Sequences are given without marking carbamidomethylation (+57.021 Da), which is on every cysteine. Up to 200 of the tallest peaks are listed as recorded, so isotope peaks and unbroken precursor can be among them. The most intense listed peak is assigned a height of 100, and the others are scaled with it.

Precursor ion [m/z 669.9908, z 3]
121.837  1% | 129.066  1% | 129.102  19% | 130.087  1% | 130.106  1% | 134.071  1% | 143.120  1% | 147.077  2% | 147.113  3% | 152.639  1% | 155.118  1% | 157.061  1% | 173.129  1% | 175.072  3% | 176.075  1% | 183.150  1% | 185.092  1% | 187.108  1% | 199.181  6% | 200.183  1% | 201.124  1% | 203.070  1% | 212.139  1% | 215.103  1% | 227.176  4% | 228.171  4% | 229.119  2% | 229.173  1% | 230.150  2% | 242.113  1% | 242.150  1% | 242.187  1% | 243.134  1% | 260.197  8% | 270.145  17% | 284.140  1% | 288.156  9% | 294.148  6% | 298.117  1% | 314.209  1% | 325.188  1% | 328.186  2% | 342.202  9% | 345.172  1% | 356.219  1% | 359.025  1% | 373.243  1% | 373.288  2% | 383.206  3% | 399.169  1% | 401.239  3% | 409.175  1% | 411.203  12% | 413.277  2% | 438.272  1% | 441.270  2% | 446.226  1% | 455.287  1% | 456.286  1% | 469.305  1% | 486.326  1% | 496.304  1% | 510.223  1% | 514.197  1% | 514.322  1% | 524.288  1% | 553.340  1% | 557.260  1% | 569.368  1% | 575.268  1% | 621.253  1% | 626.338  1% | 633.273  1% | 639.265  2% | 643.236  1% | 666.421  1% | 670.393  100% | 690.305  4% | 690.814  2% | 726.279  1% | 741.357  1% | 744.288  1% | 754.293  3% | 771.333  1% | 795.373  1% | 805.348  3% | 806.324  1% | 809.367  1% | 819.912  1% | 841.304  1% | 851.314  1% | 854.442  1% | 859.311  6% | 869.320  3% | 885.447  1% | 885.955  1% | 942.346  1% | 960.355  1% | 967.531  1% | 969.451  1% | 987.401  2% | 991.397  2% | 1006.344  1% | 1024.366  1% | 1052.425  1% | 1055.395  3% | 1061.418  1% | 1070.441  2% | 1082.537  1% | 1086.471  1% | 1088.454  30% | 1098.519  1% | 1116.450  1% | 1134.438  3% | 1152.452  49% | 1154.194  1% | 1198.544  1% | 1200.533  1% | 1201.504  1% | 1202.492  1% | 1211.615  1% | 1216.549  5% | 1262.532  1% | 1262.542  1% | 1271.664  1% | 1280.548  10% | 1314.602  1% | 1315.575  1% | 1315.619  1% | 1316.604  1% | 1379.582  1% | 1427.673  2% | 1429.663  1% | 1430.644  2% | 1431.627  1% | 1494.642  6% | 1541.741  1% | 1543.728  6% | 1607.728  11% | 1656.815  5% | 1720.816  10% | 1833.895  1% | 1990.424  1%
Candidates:
1. SSIILDVKPWDDETDM(ox)K (confidence 50%)
2. SSILLDVKPWDDETDM(ox)K (confidence 50%)
These differ only by I and L, which have the same mass.
Fragment ions under the best match: 129.102 -> y1-H2O, 130.087 -> y1-NH3, 130.106 -> y1-H2O iso1, 147.077 -> a2, 147.113 -> y1, 157.061 -> b2-H2O, 173.129 -> internal SI-CO, 175.072 -> b2, 176.075 -> b2 iso1, 187.108 -> internal DV-CO, 199.181 -> internal II-CO, 200.183 -> internal II-CO iso1, 201.124 -> internal SI, 215.103 -> internal DV, 227.176 -> internal II, 228.171 -> internal VK, 229.119 -> internal LD, 229.173 -> internal VK iso1, 230.150 -> y2-CH4SO, 270.145 -> b3-H2O, 284.140 -> internal PW, 288.156 -> b3, 294.148 -> y2, 314.209 -> internal SII, 328.186 -> internal LDV, 342.202 -> internal ILD, 373.243 -> a4, 399.169 -> internal PWD, 401.239 -> b4, 409.175 -> y3, 441.270 -> internal ILDV, 446.226 -> y4-CH4SO, 455.287 -> internal IILD, 486.326 -> a5, 510.223 -> y4, 514.197 -> internal PWDD, 514.322 -> b5, 575.268 -> y5-CH4SO, 621.253 -> y5-H2O, 639.265 -> y5, 643.236 -> internal PWDDE, 690.305 -> y11(2+), 741.357 -> b13-NH3(2+), 744.288 -> internal PWDDET, 754.293 -> y6, 851.314 -> y7-H2O, 869.320 -> y7, 991.397 -> y8-CH4SO, 1055.395 -> y8, 1088.454 -> y9-CH4SO, 1134.438 -> y9-H2O, 1152.452 -> y9, 1216.549 -> y10-CH4SO, 1262.532 -> y10-H2O, 1280.548 -> y10, 1315.619 -> y11-CH4SO, 1430.644 -> y12-CH4SO, 1494.642 -> y12, 1543.728 -> y13-CH4SO, 1607.728 -> y13, 1656.815 -> y14-CH4SO, 1720.816 -> y14, 1833.895 -> y15

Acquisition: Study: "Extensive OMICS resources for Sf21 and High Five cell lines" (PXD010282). Species in the dataset: Spodoptera frugiperda and Trichoplusia ni. Sample details: strain: High Five; material: cells; extract: tryptic peptides, high pH reversed-phase prefractionated; method: MaxQuant Andromeda peak list, HCD FTMS. The protease used was trypsin. Fragment peaks have been charge-reduced to 1+ wherever their charge could be determined.